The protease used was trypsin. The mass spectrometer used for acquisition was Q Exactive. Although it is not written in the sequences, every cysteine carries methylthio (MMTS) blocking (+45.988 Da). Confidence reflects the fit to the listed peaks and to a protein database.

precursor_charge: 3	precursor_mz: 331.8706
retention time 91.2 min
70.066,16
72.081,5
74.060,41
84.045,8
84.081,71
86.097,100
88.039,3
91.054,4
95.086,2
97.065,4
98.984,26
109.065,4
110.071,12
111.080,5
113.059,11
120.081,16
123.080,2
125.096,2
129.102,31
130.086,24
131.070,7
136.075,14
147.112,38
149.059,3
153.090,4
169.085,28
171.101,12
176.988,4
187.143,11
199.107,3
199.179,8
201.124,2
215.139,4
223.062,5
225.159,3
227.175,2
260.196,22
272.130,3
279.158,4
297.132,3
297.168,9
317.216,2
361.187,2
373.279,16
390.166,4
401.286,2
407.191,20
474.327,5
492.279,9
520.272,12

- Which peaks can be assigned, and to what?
  y1^2 (74.060) | imm(K-NH3) (84.081) | imm(L/I) (86.097) | imm(D) (88.039) | y1-H2O (129.102) | y1-NH3 (130.086) | imm(Y) (136.075) | y1 (147.112) | y3^2 (187.143) | int(LL-CO) (199.179) | int(LT) (215.139) | int(LL) (227.175) | y2 (260.196) | y3 (373.279) | b3-NH3 (390.166) | b3 (407.191) | y4 (474.327) | a4 (492.279) | b4 (520.272)

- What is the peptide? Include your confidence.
  KYDLTLLK 99%